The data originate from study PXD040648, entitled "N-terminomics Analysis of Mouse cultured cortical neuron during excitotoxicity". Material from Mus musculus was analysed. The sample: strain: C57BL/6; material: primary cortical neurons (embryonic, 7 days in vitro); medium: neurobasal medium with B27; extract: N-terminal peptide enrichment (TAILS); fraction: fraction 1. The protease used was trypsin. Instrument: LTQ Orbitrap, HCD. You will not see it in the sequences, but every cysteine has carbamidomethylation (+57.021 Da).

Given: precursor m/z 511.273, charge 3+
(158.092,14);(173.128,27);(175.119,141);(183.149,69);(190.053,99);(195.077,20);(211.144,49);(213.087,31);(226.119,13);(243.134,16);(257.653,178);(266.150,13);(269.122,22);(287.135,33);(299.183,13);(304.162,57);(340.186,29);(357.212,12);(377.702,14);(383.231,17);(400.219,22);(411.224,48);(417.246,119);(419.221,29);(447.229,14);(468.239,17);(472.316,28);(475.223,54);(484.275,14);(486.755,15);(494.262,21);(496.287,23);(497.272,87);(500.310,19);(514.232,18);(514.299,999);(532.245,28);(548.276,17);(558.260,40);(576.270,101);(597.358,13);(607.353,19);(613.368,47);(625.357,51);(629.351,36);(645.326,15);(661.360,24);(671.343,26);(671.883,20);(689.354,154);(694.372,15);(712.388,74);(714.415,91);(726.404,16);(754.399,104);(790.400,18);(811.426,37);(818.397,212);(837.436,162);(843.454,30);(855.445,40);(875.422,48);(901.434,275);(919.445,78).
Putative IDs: {"M[+15.9949]EK[+70.0419]TLETVPLER": "85%"}
Molecular formula: C66H114N16O23S
Matched intensity: 79%
Bonds covered: 9 of 11
Protein: Heterogeneous nuclear ribonucleoproteins A2/B1 (Hnrnpa2b1, O88569)
Protein positions: 1-12
Organism: Mus musculus
Order not shown by the fragments: M1-K3
Annotation: 158.092 is y1-NH3, 175.119 is y1, 183.149 is internal PL-CO, 211.144 is internal PL, 213.087 is b2-CH4SO, 243.134 is internal LE, 257.653 is y4++, 287.135 is y2-NH3, 304.162 is y2, 340.186 is internal PLE, 400.219 is y3-NH3, 411.224 is b3-CH4SO, 417.246 is y3, 447.229 is a3, 475.223 is b3, 496.287 is y4-H2O, 497.272 is y4-NH3, 514.299 is y4, 548.276 is a4, 558.260 is b4-H2O, 576.270 is b4, 613.368 is y5, 625.357 is b5-CH4SO, 661.360 is a5, 671.343 is b5-H2O, 689.354 is b5, 714.415 is y6, 754.399 is b6-CH4SO, 790.400 is a6, 818.397 is b6, 843.454 is y7, 855.445 is b7-CH4SO, 901.434 is b7-H2O, 919.445 is b7